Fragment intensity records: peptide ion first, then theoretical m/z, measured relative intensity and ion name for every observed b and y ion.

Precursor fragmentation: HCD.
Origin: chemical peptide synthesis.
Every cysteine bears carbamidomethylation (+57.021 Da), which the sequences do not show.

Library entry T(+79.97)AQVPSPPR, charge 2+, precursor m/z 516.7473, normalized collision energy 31
175.119 40 y1
253.058 10 b2
272.172 80 y2
277.158 60 y5++
369.224 40 y3
381.117 80 b3
456.257 20 y4
553.309 999 y5
652.378 480 y6
780.436 40 y7
851.473 40 y8

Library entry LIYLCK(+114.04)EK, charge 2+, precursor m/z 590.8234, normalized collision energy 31
147.113 40 y1
227.175 270 b2
276.155 20 y2
390.239 80 b3
477.739 80 y6++
518.293 120 y3
678.324 410 y4
791.408 350 y5
954.471 999 y6
1067.555 80 y7

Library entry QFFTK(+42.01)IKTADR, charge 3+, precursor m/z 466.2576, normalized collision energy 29
175.119 390 y1
276.134 20 b2
290.146 10 y2
295.666 70 y5++
352.208 40 y6++
361.183 100 y3
437.261 460 y7++
462.231 480 y4
487.785 999 y8++
561.319 849 y9++
590.326 380 y5
611.827 20 b10++
634.854 140 y10++
703.410 240 y6
873.515 60 y7
974.563 10 y8

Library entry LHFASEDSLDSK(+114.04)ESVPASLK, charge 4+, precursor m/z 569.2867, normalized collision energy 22
147.113 10 y1
251.150 20 b2
258.163 450 y5++
307.697 10 y6++
347.229 20 y3
398.219 10 b3
400.682 30 b7++
418.266 30 y4
444.198 60 b8++
469.256 20 b4
500.740 40 b9++
515.319 999 y5
525.242 20 b13+++
536.803 20 y9++
554.253 40 b14+++
556.288 20 b5
558.254 40 b10++
580.320 40 y10++
587.276 10 b15+++
601.770 10 b11++
614.387 30 y6
637.833 150 y11++
685.330 40 b6
694.375 70 y12++
701.419 60 y7
722.839 40 b12++
737.891 70 y13++
787.360 90 b13++
795.404 40 y14++
800.357 50 b7
830.876 400 b14++
880.410 130 b15++
887.389 70 b8
1000.473 10 b9
1115.500 10 b10

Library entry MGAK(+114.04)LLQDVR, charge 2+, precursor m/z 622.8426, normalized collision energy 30
175.119 190 y1
189.069 160 b2
260.106 100 b3
274.187 999 y2
389.214 190 y3
493.293 210 y7++
502.244 280 b4
517.273 470 y4
528.812 260 y8++
557.322 270 y9++
615.328 270 b5
630.357 819 y5
728.412 180 b6
743.441 919 y6
856.471 60 b7
971.498 160 b8
985.579 230 y7
1056.616 90 y8
1070.566 40 b9
1113.637 160 y9

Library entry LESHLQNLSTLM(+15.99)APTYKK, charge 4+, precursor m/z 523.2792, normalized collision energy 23
243.134 210 b2
318.689 105 y5++
354.687 53 b6++
411.709 158 b7++
427.726 105 y7++
467.225 53 b4
468.251 105 b8++
484.268 105 y8++
511.767 105 b9++
534.792 210 y9++
562.291 53 b10++
578.308 999 y10++
580.309 53 b5
616.661 999 y16+++
634.850 158 y11++
636.372 315 y5
659.675 789 y17+++
691.871 263 y12++
707.409 210 y6
822.410 263 b7
854.444 158 y7

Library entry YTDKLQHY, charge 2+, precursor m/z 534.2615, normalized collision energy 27
182.081 400 y1
265.118 266 b2
319.140 333 y2
402.206 200 y6++
443.725 599 b7++
452.730 999 y7++
560.283 200 y4
621.324 67 b5
688.378 200 y5
749.383 266 b6
803.405 733 y6
886.442 200 b7
904.452 400 y7

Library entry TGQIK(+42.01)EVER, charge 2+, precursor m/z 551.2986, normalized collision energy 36
159.076 190 b2
175.119 220 y1
287.135 360 b3
304.162 120 y2
351.693 70 y5++
400.219 30 b4
403.230 220 y3
408.235 40 y6++
532.273 490 y4
702.378 999 y5
798.436 20 b7
815.462 689 y6
943.521 100 y7
1000.542 80 y8

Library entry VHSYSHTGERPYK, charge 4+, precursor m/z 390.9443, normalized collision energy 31
147.113 340 y1
204.118 30 y3++
237.135 999 b2
282.169 30 y4++
310.176 130 y2
324.167 140 b3
329.838 180 y8+++
356.164 30 b6++
358.849 90 y9+++
375.201 330 y6++
385.516 30 b10+++
407.229 160 y3
413.204 80 y10+++
425.725 749 y7++
442.214 150 y11+++
487.901 180 y12+++
494.254 360 y8++
537.770 589 y9++
563.330 150 y4
574.262 30 b5
619.302 160 y10++
662.818 140 y11++
692.373 150 y5
749.394 939 y6
850.442 989 y7
987.501 30 y8

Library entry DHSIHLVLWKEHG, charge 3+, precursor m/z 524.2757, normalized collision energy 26
213.098 200 y2
253.093 789 b2
295.638 380 b5++
340.125 60 b3
342.141 110 y3
352.180 999 b6++
385.203 220 y6++
401.714 779 b7++
434.737 150 y7++
453.209 100 b4
458.256 280 b8++
470.236 210 y4
491.279 210 y8++
559.809 160 y9++
590.268 509 b5
616.351 100 y10++
656.315 480 y5
659.867 789 y11++
703.352 170 b6
748.394 50 b12++
769.399 699 y6
802.421 110 b7
868.468 300 y7
915.505 60 b8
981.552 50 y8

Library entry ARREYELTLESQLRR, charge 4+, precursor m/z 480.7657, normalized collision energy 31
175.119 333 y1
330.201 999 y5++
451.264 333 y7++
501.788 999 y8++
510.267 333 b8++
558.330 666 y9++
566.809 333 b9++
631.330 999 b10++